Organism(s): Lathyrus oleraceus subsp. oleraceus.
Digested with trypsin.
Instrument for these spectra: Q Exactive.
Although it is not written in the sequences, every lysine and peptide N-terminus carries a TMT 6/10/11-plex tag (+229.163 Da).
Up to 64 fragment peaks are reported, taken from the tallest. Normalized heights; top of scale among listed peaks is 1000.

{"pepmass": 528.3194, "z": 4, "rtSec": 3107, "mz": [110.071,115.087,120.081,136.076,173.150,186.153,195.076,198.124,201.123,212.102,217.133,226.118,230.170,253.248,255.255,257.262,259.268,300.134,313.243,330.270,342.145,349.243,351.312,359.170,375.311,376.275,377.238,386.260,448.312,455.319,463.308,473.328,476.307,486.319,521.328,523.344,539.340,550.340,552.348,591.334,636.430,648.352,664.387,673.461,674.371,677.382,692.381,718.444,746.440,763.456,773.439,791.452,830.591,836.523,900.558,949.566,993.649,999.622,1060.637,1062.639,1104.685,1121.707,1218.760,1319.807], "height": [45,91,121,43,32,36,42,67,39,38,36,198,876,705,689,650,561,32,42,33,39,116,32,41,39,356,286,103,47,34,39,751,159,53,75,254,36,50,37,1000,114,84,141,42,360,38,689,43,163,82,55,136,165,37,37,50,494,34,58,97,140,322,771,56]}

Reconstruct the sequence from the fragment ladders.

The precursor at m/z 528.3194, charge 4+, has a neutral mass of 2109.248 Da.

y ions, from the C-terminus, starting at water plus a proton (19.018):
y1 376.275: +357.257 = K(+229.16)
y2 473.328: +97.053 = P
y3 830.591: +357.263 = K(+229.16)
y4 993.649: +163.058 = Y
y5 1121.707: +128.058 = Q
y6 1218.760: +97.053 = P
y7 1319.807: +101.047 = T
Last y ion to whole peptide (MH+): 790.45 = an unread stretch

b-ion series, N-terminus onward, starting at 1.007 (a proton):
b1 377.238: +376.231 = F with the terminal +229.16
b2 476.307: +99.069 = V
b3 591.334: +115.027 = D
b4 692.381: +101.047 = T
b5 791.452: +99.071 = V

The peptide that matches is FVDTVTPQYKPK, with a calculated mass of 2109.244 Da.

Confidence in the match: almost certain, 99%
Fragment ions: 120.081 -> immonium F | 136.076 -> immonium Y | 198.124 -> int. PQ-28 | 201.123 -> int. TV | 226.118 -> int. PQ | 230.170 -> cleaved tag | 349.243 -> a1 | 376.275 -> y1 | 377.238 -> b1 | 448.312 -> a2 | 455.319 -> y2-18 | 473.328 -> y2 | 476.307 -> b2 | 521.328 -> int. YK | 591.334 -> b3 | 664.387 -> a4 | 674.371 -> b4-18 | 692.381 -> b4 | 746.440 -> int. PQYK | 763.456 -> a5 | 773.439 -> b5-18 | 791.452 -> b5 | 830.591 -> y3 | 993.649 -> y4 | 1104.685 -> y5-17 | 1121.707 -> y5 | 1218.760 -> y6 | 1319.807 -> y7